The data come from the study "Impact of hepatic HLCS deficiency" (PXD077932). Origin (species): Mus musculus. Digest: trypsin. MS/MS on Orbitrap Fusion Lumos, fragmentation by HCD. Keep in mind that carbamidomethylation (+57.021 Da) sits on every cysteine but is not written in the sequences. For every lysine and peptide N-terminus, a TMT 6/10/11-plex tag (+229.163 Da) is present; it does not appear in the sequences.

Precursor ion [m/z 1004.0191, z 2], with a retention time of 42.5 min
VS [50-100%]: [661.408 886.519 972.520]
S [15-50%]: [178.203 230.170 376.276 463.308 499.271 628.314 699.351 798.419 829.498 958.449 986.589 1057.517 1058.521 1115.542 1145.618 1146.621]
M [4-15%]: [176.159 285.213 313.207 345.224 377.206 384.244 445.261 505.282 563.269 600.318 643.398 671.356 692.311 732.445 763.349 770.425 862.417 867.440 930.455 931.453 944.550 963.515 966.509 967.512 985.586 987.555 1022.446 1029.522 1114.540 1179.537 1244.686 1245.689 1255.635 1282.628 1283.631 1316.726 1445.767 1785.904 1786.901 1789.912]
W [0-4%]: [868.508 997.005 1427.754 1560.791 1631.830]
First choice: M[+15.9949]ADEAVCVGPAPTSK
Match probability: 0.99
Alternative assignments: n/a
PTMs: oxidation on M1
Calculated mass: 2006.0218 Da
Mass error: +0.9 ppm
Bonds covered: 12 of 14
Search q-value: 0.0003
Protein's organism: Mus musculus
Residues whose order the peaks leave open: A2-D3, P12-T13
Annotated peaks: {"y1": 376.276, "y2": 463.308, "y4": 661.408, "y5": 732.445, "y6": 829.498, "y7": 886.519, "y8": 985.586, "y9": 1145.618, "y10": 1244.686, "b1": 377.206, "b3": 563.269, "b4": 692.311, "b5": 763.349, "b6": 862.417, "b7": 1022.446, "y4-H2O": 643.398, "y7-H2O": 868.508, "b2-CH4SO": 384.244, "b3-CH4SO": 499.271, "b4-CH4SO": 628.314, "b5-CH4SO": 699.351, "b6-CH4SO": 798.419, "b7-CH4SO": 958.449, "b8-CH4SO": 1057.517, "b9-CH4SO": 1114.540, "b11-CH4SO": 1282.628, "cleaved tag": 230.170, "y8 iso1": 986.589, "b8-CH4SO iso1": 1058.521}